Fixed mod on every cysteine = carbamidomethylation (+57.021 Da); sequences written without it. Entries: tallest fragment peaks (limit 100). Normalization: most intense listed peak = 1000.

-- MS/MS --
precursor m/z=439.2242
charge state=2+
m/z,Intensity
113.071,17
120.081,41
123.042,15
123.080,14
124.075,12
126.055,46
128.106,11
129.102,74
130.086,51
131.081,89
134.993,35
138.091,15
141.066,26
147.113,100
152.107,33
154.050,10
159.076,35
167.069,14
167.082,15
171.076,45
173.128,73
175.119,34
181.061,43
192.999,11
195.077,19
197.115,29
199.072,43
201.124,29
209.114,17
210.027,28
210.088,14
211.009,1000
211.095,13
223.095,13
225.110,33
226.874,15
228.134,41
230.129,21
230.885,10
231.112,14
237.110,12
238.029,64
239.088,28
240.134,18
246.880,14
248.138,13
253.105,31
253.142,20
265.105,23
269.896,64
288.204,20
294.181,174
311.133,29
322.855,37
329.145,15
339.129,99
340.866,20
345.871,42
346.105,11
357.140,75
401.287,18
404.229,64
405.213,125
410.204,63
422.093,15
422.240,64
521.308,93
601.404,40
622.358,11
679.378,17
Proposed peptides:
1. (pyro)-QSGTVQFK 99%
PTMs: cyclisation to pyroglutamate on the N-terminus | Formula: C39H60N10O13 | Cleavages seen: 6 of 7 | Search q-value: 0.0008 | Protein's organism: Synechococcus elongatus | Measured neutral mass: 876.434 Da | Order taken from the database: Q1-S2
Annotated peaks:
- 120.081: imm F
- 129.102: y1-H2O
- 130.086: y1-NH3
- 147.113: y1
- 171.076: a2
- 181.061: b2-H2O
- 199.072: b2
- 294.181: y2
- 329.145: a4
- 339.129: b4-H2O
- 357.140: b4
- 404.229: y3-H2O
- 405.213: y3-NH3
- 422.240: y3
- 521.308: y4
- 622.358: y5
- 679.378: y6

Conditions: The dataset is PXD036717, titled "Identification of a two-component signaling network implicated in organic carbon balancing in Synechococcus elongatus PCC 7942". The analysed material came from Synechococcus elongatus PCC 7942 = FACHB-805. Recorded for this sample: strain: PCC 7942; material: cells; genotype: sucrose export strain (CscB-SPS); extract: streptavidin-enriched biotinylated proteins; comparison: ManS-APEX2 bait versus parent strain without fusion. Proteolysis was carried out with trypsin. Spectra were acquired on Q Exactive. Processing: isotope clusters collapsed and converted to charge 1; other peaks left as measured.